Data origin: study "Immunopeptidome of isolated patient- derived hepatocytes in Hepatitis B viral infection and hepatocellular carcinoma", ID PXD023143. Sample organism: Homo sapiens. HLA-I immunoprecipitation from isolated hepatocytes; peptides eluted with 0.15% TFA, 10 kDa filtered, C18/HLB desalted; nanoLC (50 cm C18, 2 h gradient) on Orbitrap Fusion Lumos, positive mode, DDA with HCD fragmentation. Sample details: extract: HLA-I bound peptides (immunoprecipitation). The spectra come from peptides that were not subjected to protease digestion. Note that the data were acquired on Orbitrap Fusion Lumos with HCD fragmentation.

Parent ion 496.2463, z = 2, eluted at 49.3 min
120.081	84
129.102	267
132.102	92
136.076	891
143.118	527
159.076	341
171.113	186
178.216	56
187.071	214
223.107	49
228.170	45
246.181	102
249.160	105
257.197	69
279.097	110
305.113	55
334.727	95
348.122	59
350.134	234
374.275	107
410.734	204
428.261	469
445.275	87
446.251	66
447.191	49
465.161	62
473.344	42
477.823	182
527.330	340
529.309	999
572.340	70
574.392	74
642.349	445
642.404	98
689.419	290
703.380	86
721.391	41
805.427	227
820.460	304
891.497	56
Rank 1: DAYDVPRGV - almost certain, 99%
Theoretical neutral mass: 990.4771 Da
Precursor mass error: +1.0 ppm
Taxon: Homo sapiens
Observed mass: 990.478 Da
Explained peaks: 428.261 [y4] | 527.330 [y5 +V] | 805.427 [y7 +YD] | 187.071 [b2 +DA] | 350.134 [b3 +Y] | 465.161 [b4 +D] | 159.076 [a2] | 279.097 [int YD] | 136.076 [immonium Y]
Further peaks fit a co-eluting peptide: GLMDTVKKV (2+), giving 171.113 [b2] | 246.181 [y2] | 374.275 [y3] | 473.344 [y4] | 574.392 [y5] | 689.419 [y6] | 820.460 [y7]